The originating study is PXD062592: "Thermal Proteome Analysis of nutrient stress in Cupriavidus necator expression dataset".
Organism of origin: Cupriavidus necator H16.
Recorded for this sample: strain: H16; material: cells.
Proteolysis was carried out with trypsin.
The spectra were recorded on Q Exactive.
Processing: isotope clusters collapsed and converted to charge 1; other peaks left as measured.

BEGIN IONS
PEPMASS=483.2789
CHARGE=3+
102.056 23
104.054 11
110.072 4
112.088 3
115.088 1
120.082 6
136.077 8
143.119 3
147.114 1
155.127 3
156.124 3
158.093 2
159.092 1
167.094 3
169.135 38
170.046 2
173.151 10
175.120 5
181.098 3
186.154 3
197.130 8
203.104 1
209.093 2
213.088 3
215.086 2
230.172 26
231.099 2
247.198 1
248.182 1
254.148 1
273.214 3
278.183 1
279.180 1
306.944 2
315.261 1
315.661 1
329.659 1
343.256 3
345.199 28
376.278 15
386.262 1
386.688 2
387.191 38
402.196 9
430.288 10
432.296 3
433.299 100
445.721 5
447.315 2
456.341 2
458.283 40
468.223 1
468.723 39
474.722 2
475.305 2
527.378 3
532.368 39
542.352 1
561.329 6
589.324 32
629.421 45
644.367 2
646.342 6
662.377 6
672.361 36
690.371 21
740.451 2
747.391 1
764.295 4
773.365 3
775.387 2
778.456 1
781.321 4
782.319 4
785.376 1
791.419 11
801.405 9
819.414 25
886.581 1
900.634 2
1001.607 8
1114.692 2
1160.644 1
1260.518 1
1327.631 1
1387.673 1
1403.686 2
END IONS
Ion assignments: y1 +K[TMT6plex] = 376.28, y2 +G = 433.30, y3 +V = 532.37, y4 +P = 629.42, b1 +[TMT6plex]-D = 345.20, b2 +L = 458.28, b3 +M = 589.32, b4 +T = 690.37, b5 +E = 819.41, y5-H2O = 740.45, b4-H2O = 672.36, b5-H2O = 801.41, a2 = 430.29, a3 = 561.33, a4 = 662.38, a5 = 791.42, internal PV-CO = 169.14, internal PV = 197.13, internal TE-CO = 203.10, internal TE-H2O = 213.09, internal TE = 231.10, imm(E) = 102.06, imm(M) = 104.05, tag ion = 230.17
Top hit: [TMT6plex]-DLMTEPVGK[TMT6plex]
Posterior probability: 0.99
Modifications: a TMT 6/10/11-plex tag on the N-terminus and a TMT 6/10/11-plex tag on K9; Elemental formula: C58[13C]8H112N12[15N]2O19S; Theoretical neutral mass: 1446.8158 Da; Intensity explained: 69%; Source protein: Aconitate hydratase (acnA, Q0K8F1); Protein positions: 568-576